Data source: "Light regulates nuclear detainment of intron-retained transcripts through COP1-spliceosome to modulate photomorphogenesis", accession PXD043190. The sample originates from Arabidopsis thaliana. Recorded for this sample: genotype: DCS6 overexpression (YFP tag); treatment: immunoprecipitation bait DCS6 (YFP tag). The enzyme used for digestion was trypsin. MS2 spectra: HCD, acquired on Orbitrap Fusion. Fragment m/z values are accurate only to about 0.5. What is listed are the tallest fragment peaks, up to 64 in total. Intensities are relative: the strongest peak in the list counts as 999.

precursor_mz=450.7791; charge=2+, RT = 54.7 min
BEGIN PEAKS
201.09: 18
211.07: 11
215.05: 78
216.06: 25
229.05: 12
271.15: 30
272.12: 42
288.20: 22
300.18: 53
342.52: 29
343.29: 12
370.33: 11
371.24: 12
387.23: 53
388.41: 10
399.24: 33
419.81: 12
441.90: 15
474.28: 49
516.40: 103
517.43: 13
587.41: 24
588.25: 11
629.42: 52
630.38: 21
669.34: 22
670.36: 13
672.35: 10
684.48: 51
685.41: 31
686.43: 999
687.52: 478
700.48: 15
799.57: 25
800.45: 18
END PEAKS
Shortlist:
1. TIGLEVLR (prob. 0.99)
Elemental formula: C40H73N11O12
Theoretical neutral mass: 899.5440 Da
Share of listed intensity explained: 81%
Bonds covered: 6 of 7
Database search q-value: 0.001
Neutral mass: 899.544 Da
Labelled peaks: 215.05: b2, 271.15: y2-NH3, 272.12: b3, 288.20: y2, 387.23: y3, 388.41: y3 M+1, 516.40: y4, 517.43: y4 M+1, 629.42: y5, 630.38: y5 M+1, 669.34: y6-NH3, 686.43: y6, 687.52: y6 M+1, 799.57: y7